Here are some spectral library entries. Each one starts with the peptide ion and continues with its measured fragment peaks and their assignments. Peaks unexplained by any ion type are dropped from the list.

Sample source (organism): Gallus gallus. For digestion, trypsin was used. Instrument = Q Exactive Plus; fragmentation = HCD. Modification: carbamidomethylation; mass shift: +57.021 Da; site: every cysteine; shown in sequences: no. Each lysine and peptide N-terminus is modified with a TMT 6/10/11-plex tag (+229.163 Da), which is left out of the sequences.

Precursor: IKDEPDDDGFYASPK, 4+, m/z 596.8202
<peaks>
120.081; 62 "imm(F)"
136.076; 93 "imm(Y)"
159.076; 3 "int(AS)"
207.112; 6 "int(YA-CO)"
230.169; 18 "intact tag"
235.107; 5 "int(YA)"
237.167; 32 "y2(2+)"
271.678; 2 "y3-H2O(2+)"
280.683; 5 "y3(2+)"
315.258; 2 "a1"
343.253; 3 "b1"
350.759; 2 "b2(2+)"
376.275; 39 "y1"
408.272; 33 "b3(2+)"
472.794; 28 "b4(2+)"
473.330; 77 "y2"
542.350; 4 "y3-H2O"
560.359; 26 "y3"
578.833; 19 "b6(2+)"
613.387; 5 "y4-H2O"
627.335; 2 "b7-H2O(2+)"
631.397; 20 "y4"
636.347; 22 "b7(2+)"
684.852; 4 "b8-H2O(2+)"
693.859; 35 "b8(2+)"
713.364; 3 "b9-H2O(2+)"
722.371; 100 "b9(2+)"
794.455; 4 "y5"
795.904; 44 "b10(2+)"
877.432; 5 "b11(2+)"
944.574; 4 "b4"
</peaks>
Confidence: 0.99

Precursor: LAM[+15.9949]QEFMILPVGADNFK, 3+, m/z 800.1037
<peaks>
104.053; 27 "imm(M)"
120.081; 80 "imm(F)"
230.170; 95 "intact tag"
254.149; 19 "int(PVG)"
343.252; 21 "b1"
376.274; 57 "y1"
523.339; 25 "y2"
538.793; 41 "y8(2+)"
637.378; 41 "y3"
752.410; 19 "y4"
818.420; 49 "b5"
823.444; 26 "y5"
880.464; 66 "y6"
965.485; 72 "b6"
1076.593; 100 "y8"
1096.522; 74 "b7"
1209.627; 22 "b8"
</peaks>
Confidence: 0.99

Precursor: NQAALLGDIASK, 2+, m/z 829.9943
<peaks>
101.071; 5 "imm(Q)"
230.169; 100 "intact tag"
344.213; 9 "b1"
376.274; 38 "y1"
463.310; 16 "y2"
472.272; 8 "b2"
534.345; 13 "y3"
543.307; 12 "b3"
586.350; 6 "a4"
614.346; 28 "b4"
647.427; 17 "y4"
727.422; 19 "b5"
819.473; 14 "y6"
821.476; 17 "parent-NH3(2+)"
840.509; 10 "b6"
932.549; 10 "y7"
1012.560; 17 "b8"
1045.639; 8 "y8"
1116.696; 7 "y9"
</peaks>
Confidence: 0.99

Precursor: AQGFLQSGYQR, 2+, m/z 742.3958
<peaks>
101.071; 28 "imm(Q)"
120.081; 12 "imm(F)"
136.075; 26 "imm(Y)"
158.092; 10 "y1-NH3"
175.119; 53 "y1"
230.170; 100 "intact tag"
273.213; 25 "a1"
286.150; 12 "y2-NH3"
301.207; 45 "b1"
429.265; 21 "b2"
486.286; 11 "b3"
605.360; 15 "a4"
633.350; 36 "b4"
733.390; 16 "parent-H2O(2+)"
733.877; 17 "parent-NH3(2+)"
738.360; 8 "y6"
746.441; 22 "b5"
851.426; 14 "y7"
874.493; 21 "b6"
1018.551; 12 "b8"
1055.519; 25 "y9"
1181.608; 12 "b9"
1183.599; 23 "y10"
</peaks>
Confidence: 0.99